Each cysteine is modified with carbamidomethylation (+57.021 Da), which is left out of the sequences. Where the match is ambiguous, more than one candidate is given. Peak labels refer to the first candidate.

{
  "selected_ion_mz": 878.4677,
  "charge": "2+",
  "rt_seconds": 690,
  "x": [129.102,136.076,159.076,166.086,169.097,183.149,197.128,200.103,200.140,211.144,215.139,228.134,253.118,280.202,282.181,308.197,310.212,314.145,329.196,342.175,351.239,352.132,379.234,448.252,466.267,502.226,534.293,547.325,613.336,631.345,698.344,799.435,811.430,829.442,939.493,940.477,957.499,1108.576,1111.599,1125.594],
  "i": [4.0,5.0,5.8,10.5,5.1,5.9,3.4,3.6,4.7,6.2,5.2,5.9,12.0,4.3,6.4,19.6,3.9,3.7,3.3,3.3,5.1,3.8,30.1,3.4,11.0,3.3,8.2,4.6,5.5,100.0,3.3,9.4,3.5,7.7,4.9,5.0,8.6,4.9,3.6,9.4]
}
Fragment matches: 166.086 y1 +F, 253.118 y2 +S, 534.293 y5 +PLA, 631.345 y6 +P, 799.435 y8 +PA, 215.139 b2 +LT, 829.442 b8, 957.499 b9 +Q, 1125.594 b11 +PA, 613.336 y6-H2O, 197.128 b2-H2O, 310.212 b3-H2O, 811.430 b8-H2O, 939.493 b9-H2O, 940.477 b9-NH3, 159.076 AS internal, 169.097 PA internal, 183.149 PL-CO internal, 200.103 AQ internal, 211.144 PL internal, 282.181 PLA internal, 308.197 PPL internal, 314.145 QNA internal, 379.234 APPL internal, 466.267 PPLAS internal, 547.325 PAPPLA internal
Suggested sequence: LTLTSQNAQPAPPLASF, 90%
Elemental formula: C79H126N20O25
Explained intensity: 84%
Bond coverage: 7 of 16
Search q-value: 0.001
Specificity: one end was not made by the enzyme
Residues the ladder does not order: L1-T2, L3-A8, P10-A11, P13-A15

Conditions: Six edible insect species were profiled by nanoflow LC-MS/MS to build homology-based protein databases and detect allergens. The design compares species rather than treatments. Recorded for this sample: material: dried whole insect powder. Cleavage enzyme: trypsin. The peptides were measured on Q Exactive HF.